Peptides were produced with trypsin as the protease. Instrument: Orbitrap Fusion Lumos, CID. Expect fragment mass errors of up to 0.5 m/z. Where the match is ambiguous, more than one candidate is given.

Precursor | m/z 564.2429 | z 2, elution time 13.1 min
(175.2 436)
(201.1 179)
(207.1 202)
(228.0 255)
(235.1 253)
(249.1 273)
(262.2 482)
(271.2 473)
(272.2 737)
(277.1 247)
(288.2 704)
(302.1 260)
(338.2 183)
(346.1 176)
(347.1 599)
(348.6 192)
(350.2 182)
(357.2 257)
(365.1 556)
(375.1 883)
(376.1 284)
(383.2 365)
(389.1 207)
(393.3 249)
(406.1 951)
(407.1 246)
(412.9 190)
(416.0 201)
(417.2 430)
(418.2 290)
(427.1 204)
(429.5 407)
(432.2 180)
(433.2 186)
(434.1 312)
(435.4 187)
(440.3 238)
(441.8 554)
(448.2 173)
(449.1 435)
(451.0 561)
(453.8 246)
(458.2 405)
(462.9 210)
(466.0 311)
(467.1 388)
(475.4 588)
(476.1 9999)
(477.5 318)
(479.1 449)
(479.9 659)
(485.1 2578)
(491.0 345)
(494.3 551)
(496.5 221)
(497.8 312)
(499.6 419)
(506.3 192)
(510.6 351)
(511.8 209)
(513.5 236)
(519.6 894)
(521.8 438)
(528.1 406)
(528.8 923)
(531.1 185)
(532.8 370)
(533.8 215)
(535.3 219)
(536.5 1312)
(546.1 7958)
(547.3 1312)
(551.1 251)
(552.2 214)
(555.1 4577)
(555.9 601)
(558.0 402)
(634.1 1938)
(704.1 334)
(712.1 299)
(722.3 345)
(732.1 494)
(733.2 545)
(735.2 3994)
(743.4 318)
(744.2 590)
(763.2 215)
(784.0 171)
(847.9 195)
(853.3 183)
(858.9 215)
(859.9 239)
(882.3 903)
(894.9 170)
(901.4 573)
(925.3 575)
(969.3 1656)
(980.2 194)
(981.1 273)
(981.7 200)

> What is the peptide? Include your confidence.
* ASSFTC[Nethylmaleimide]GSSR 99%

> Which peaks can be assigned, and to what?
b3-18 at 228.0, a4 at 365.1, b4-18 at 375.1, b4-18 iso1 at 376.1, y4-17 at 389.1, y4 at 406.1, y4 iso1 at 407.1, b5-18 at 476.1, y8^2 at 485.1, y9-18^2 at 519.6, y9^2 at 528.8, precursor-18^2 at 555.1, y5 at 634.1, y6 at 735.2, y7 at 882.3, y8 at 969.3

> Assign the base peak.
The ion b5-18 accounts for m/z 476.1: the first 5 residues (ASSFT), charge 1+ after loss of water.

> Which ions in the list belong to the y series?
y4, y5, y6, y7, y8 and y9.

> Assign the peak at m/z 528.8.
The ion at m/z 528.8 is y9^2, corresponding to the last 9 residues (SSFTCGSSR), charge 2+.